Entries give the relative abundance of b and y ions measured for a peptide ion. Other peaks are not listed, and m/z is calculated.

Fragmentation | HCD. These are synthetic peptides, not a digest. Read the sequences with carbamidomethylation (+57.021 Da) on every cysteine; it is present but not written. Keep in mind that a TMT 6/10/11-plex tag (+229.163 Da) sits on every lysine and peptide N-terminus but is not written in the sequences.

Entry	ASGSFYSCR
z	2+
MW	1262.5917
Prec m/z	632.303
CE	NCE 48
Mass & height & annotation \\
532.293 & 100 & b4 \\
175.119 & 69 & y1 \\
679.361 & 36 & b5 \\
301.207 & 35 & b1 \\
445.261 & 29 & b3 \\
335.150 & 17 & y2 \\
388.239 & 17 & b2 \\
422.182 & 13 & y3 \\
585.245 & 7 & y4 \\
842.425 & 6 & b6 \\
293.126 & 4 & y4^2+ \\
732.313 & 4 & y5 \\
963.399 & 4 & y8 \\
1089.487 & 4 & b8 \\
876.367 & 3 & y7 \\
819.345 & 2 & y6 \\
929.457 & 1 & b7 \\

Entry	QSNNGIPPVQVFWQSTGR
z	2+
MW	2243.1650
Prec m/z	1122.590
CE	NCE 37
Mass & height & annotation \\
730.368 & 100 & b5 \\
843.452 & 81 & b6 \\
1401.727 & 72 & y12 \\
358.229 & 32 & b1 \\
673.347 & 26 & b4 \\
445.261 & 16 & b2 \\
559.304 & 13 & b3 \\
881.426 & 12 & y7 \\
734.358 & 11 & y6 \\
420.220 & 9 & y4 \\
701.367 & 9 & y12^2+ \\
1304.675 & 9 & y11 \\
1108.553 & 7 & y9 \\
175.119 & 6 & y1 \\
548.279 & 6 & y5 \\
980.495 & 6 & y8 \\
1571.833 & 4 & y14 \\
333.188 & 3 & y3 \\
1207.622 & 3 & y10 \\
232.140 & 2 & y2 \\
940.505 & 2 & b7 \\
1136.626 & 2 & b9 \\
1264.685 & 2 & b10 \\

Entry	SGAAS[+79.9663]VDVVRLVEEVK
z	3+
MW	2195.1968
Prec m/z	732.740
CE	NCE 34
Mass & height & annotation \\
733.429 & 100 & y4 \\
650.414 & 63 & y9^2+ \\
376.276 & 22 & y1 \\
757.461 & 18 & y11^2+ \\
604.387 & 13 & y3 \\
475.344 & 9 & y2 \\
600.879 & 8 & y8^2+ \\
832.498 & 7 & y5 \\
945.582 & 7 & y6 \\
551.345 & 6 & y7^2+ \\
707.927 & 6 & y10^2+ \\
317.202 & 4 & b1 \\
445.261 & 4 & b3 \\
516.298 & 4 & b4 \\
897.392 & 3 & b7 \\
996.460 & 3 & b8 \\
374.224 & 2 & b2 \\

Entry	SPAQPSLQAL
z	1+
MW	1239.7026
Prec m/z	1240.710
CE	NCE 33
Mass & height & annotation \\
613.351 & 100 & b4 \\
317.202 & 30 & b1 \\
485.292 & 24 & b3 \\
628.366 & 22 & y6 \\
1038.578 & 19 & b8 \\
797.435 & 17 & b6 \\
910.520 & 16 & b7 \\
924.515 & 11 & y9 \\
1109.615 & 10 & b9 \\
710.403 & 3 & b5 \\
331.198 & 2 & y3 \\
756.425 & 2 & y7 \\

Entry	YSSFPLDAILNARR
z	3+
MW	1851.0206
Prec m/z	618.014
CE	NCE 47
Mass & height & annotation \\
567.298 & 100 & b3 \\
175.119 & 93 & y1 \\
714.366 & 67 & b4 \\
480.266 & 42 & b2 \\
393.234 & 34 & b1 \\
407.256 & 24 & y7^2+ \\
315.196 & 8 & y5^2+ \\
1039.530 & 8 & b7 \\
516.300 & 7 & y4 \\
629.384 & 7 & y5 \\
569.838 & 5 & y10^2+ \\
813.505 & 5 & y7 \\
371.738 & 4 & y6^2+ \\
402.257 & 4 & y3 \\
258.654 & 3 & y4^2+ \\
201.632 & 2 & y3^2+ \\
331.220 & 2 & y2 \\
464.770 & 2 & y8^2+ \\
742.468 & 2 & y6 \\
928.532 & 2 & y8 \\
1110.567 & 2 & b8 \\
1138.669 & 2 & y10 \\
643.372 & 1 & y11^2+ \\
811.419 & 1 & b5 \\
924.503 & 1 & b6 \\

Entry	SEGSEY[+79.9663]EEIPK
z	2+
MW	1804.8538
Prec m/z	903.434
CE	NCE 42
Mass & height & annotation \\
473.328 & 100 & y2 \\
317.202 & 24 & b1 \\
376.276 & 22 & y1 \\
446.245 & 22 & b2 \\
719.341 & 18 & b5 \\
503.266 & 12 & b3 \\
590.298 & 10 & b4 \\
1220.456 & 10 & b8 \\
1091.413 & 8 & b7 \\
586.413 & 6 & y3 \\
962.371 & 4 & b6 \\
844.498 & 2 & y5 \\
715.455 & 1 & y4 \\
1333.540 & 1 & b9 \\